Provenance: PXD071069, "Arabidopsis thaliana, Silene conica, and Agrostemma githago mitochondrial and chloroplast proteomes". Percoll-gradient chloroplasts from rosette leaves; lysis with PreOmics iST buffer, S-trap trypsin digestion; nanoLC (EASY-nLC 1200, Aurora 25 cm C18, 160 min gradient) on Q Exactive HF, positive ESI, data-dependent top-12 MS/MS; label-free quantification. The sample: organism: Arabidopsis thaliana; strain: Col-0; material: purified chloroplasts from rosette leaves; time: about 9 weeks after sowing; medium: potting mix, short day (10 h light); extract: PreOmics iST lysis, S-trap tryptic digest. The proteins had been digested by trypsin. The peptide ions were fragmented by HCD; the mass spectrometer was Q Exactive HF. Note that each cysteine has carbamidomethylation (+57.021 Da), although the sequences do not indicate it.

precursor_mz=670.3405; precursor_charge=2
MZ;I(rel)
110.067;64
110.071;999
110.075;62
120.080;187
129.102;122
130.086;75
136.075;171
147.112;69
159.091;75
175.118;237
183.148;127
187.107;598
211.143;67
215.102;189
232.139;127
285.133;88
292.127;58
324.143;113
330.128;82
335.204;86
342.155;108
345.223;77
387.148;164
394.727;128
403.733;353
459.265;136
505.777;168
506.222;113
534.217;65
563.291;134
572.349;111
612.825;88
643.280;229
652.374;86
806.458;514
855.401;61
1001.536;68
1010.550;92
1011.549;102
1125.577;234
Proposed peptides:
#1 DVDGFHPLNIGR 99%
Modifications: none | Formula: C59H90N18O18 | Monoisotopic mass: 1338.6680 Da | Explained intensity: 80% | Cleavages seen: 11 of 11 | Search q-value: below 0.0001 | Order not shown by the fragments: none
Matched peaks: 175.118 is y1 | 232.139 is y2 | 345.223 is y3 | 459.265 is y4 | 572.349 is y5 | 335.204 is y6++ | 806.458 is y7 | 403.733 is y7++ | 1010.550 is y9 | 505.777 is y9++ | 1125.577 is y10 | 563.291 is y10++ | 612.825 is y11++ | 215.102 is b2 | 330.128 is b3 | 387.148 is b4 | 534.217 is b5 | 652.374 is y6-NH3 | 187.107 is a2 | 506.222 is a5 | 183.148 is int. PL-CO | 211.143 is int. PL | 285.133 is int. FH | 342.155 is int. GFH | 110.071 is imm H | 120.080 is imm F | 1011.549 is y9 M+1